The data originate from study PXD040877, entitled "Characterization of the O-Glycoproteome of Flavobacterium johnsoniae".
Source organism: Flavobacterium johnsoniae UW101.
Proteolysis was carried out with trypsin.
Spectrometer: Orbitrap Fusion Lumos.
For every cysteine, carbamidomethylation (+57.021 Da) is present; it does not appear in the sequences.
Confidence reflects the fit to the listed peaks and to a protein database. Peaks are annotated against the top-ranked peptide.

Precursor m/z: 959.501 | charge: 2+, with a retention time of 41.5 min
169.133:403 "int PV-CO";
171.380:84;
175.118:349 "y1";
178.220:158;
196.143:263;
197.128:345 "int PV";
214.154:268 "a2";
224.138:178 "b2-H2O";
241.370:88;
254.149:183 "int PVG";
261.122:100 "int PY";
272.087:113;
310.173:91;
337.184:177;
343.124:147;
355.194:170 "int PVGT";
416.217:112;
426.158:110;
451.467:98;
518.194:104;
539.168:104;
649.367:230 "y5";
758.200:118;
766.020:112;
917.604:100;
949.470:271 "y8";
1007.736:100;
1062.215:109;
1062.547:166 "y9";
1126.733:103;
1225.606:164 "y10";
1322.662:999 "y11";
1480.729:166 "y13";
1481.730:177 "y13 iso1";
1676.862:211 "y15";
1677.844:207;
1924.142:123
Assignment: QLPVGTPYIANDVFLDR - 99%
Modifications: none | Theoretical neutral mass: 1916.9996 Da | Share of listed intensity explained: 63% | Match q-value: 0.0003 | From protein: DNA mismatch repair protein MutS (mutS, A5FJ63) | Position in protein: 594-610 | Species: Flavobacterium johnsoniae | Precursor neutral mass: 1916.987 Da | Residues the ladder does not order: Q1-L2, P3-V4, G5-T6, A10-D12, V13-D16